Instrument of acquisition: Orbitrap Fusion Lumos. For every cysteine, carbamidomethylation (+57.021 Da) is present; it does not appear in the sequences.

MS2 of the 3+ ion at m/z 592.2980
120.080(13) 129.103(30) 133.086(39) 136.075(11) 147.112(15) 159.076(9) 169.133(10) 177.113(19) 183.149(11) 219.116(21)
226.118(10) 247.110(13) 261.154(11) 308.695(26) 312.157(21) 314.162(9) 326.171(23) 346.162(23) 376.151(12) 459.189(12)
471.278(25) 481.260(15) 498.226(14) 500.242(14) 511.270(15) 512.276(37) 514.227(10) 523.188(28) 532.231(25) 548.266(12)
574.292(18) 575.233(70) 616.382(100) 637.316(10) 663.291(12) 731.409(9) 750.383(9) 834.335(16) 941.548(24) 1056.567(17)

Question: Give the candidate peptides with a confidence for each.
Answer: M(ox)VEM(ox)PVDPLDPPKFK (0.99)

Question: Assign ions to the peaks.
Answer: immonium F 120.080, y1-H2O 129.103, y1 147.112, a2 219.116, b2 247.110, y5++ 308.695, b3-CH4SO 312.157, internal DPL 326.171, b3 376.151, b4-CH4SO 459.189, y8++ 471.278, b4 523.188, y5 616.382, internal PVDPLD 637.316, y6 731.409, b7 834.335, y8 941.548, y9 1056.567

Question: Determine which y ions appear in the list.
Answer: y1, y5, y6, y8 and y9.

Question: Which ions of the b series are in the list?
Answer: b2, b3, b4 and b7.